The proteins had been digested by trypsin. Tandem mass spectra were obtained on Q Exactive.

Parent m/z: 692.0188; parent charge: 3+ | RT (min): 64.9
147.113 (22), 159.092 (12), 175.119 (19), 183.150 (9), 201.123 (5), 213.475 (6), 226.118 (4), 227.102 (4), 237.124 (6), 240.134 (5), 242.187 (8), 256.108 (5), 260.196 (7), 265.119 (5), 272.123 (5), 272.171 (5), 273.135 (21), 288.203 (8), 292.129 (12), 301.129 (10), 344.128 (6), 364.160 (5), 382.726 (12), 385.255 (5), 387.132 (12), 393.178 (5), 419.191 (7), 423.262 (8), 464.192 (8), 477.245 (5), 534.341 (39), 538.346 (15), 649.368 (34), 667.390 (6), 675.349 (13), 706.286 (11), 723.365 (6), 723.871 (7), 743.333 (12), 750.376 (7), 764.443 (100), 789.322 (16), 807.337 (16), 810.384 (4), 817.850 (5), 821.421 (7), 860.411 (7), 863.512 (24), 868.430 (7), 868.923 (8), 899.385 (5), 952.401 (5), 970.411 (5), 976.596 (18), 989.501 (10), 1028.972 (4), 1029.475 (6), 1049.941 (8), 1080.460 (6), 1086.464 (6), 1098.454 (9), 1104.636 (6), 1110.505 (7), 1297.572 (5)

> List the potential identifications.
{"C[+57.0215]PEYGVTYQIVPEHIIR": "very high"}

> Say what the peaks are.
y1 175.119, internal VT 201.123, internal PE 227.102, internal TY-CO 237.124, internal TY 265.119, y2 288.203, internal YQ 292.129, internal PEH 364.160, y6++ 382.726, b3 387.132, internal TYQ 393.178, internal PEHI 477.245, y4 538.346, y5 667.390, b6 706.286, y6 764.443, b7-H2O 789.322, b7 807.337, y7 863.512, y8 976.596, b9 1098.454

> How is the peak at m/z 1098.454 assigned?
m/z 1098.454 represents b9, namely the first 9 residues (CPEYGVTYQ), charge 1+.

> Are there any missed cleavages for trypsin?
No missed cleavages.

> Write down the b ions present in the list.
b3, b6, b7 and b9.